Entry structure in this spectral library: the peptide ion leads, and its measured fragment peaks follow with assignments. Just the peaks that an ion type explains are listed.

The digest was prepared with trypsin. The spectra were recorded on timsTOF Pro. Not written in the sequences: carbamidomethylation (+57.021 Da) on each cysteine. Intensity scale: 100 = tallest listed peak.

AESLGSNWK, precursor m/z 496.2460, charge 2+
<peaks>
920.44   6 <y8>
791.40   63 <y7>
774.38   14 <y7-NH3>
704.37   28 <y6>
687.35   6 <y6-NH3>
591.29   100 <y5>
574.26   18 <y5-NH3>
534.27   29 <y4>
517.24   5 <y4-NH3>
447.24   20 <y3>
445.19   7 <GSNW internal>
430.21   13 <y3-NH3>
388.16   7 <SNW internal>
333.19   32 <y2>
288.12   4 <b3>
270.11   6 <b3-H2O>
201.09   4 <b2>
</peaks>
Confidence: 99%

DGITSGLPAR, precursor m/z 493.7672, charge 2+
<peaks>
814.48   4 <y8>
701.39   100 <y7>
683.38   9 <y7-H2O>
600.34   64 <y6>
513.31   35 <y5>
496.29   2 <y5-NH3>
456.29   3 <y4>
387.19   2 <b4>
343.21   7 <y3>
326.18   14 <y3-NH3>
</peaks>
Confidence: 95%
Alternative assignments: EGVTSGLPAR 5%

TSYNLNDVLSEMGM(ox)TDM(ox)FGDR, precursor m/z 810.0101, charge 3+
<peaks>
1192.44   73 <y10>
1089.52   55 <b10-H2O>
1061.40   25 <y9>
1043.39   48 <y9-H2O>
1020.50   50 <b9>
1004.38   32 <y8>
907.41   29 <b8>
889.41   42 <b8-H2O>
857.34   19 <y7>
808.36   100 <b7>
756.29   47 <y6>
695.76   13 <y12-H2O++>
641.27   45 <y5>
579.28   13 <b5>
494.23   36 <y4>
442.23   23 <LNDV internal>
347.16   12 <y3>
</peaks>
Confidence: 99%

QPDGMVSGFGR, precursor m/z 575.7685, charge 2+
<peaks>
925.42   91 <y9>
810.39   68 <y8>
753.38   26 <y7>
622.33   95 <y6>
566.76   100 <p-H2O++>
529.21   13 <b5>
523.26   97 <y5>
511.20   12 <b5-H2O>
436.23   14 <y4>
381.14   60 <b4-NH3>
362.18   16 <y3-NH3>
</peaks>
Confidence: 99%

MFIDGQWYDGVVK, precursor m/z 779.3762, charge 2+
<peaks>
1279.63   14 <y11>
1166.55   100 <y10>
1051.52   48 <y9>
994.50   16 <y8>
878.38   15 <b7>
866.44   71 <y7>
713.86   10 <y12++>
705.34   9 <y12-NH3++>
692.30   12 <b6>
680.36   56 <y6>
640.31   7 <y11++>
631.82   7 <y11-NH3++>
345.25   6 <y3>
279.12   27 <b2>
251.12   17 <a2>
</peaks>
Confidence: 99%